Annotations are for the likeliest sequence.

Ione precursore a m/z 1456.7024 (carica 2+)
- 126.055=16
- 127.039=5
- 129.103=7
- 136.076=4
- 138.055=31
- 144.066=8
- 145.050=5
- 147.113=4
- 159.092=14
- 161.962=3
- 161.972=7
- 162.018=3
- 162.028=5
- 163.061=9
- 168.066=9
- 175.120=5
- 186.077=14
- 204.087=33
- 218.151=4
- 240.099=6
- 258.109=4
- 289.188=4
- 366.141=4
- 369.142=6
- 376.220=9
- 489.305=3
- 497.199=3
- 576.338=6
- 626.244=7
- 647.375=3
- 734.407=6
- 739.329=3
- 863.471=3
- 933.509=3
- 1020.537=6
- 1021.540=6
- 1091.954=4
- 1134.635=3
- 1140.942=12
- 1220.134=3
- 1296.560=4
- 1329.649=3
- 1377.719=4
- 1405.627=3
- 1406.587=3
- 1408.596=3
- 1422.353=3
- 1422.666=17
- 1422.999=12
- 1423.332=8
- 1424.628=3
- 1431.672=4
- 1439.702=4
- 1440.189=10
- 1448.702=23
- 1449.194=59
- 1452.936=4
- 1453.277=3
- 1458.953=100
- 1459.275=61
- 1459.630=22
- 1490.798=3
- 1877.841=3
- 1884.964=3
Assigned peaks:
147.11,y1 +K
218.15,y2 +A
289.19,y3 +A
376.22,y4 +S
489.31,y5 +L
576.34,y6 +S
647.38,y7 +A
734.41,y8 +S
933.51,y10 +AQ
1020.54,y11 +S
129.10,y1-18
240.10,b2-17
369.14,b3-17
497.20,b4-17
626.24,b5-17
739.33,b6-17
1406.59,b12-17
1021.54,y11 isotope
Possible sequences:
  [Carbamidomethyl]-QAEQELSDAHEQLNELSAQSASLSAAK (25%)

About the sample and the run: The sample analysed here came from Bombyx mori. Experimental condition: extract: HILIC glycopeptide enrichment, trypsin in-solution digest. The sample was digested using trypsin. Peptides were fragmented with HCD and the spectra were recorded on Q Exactive HF.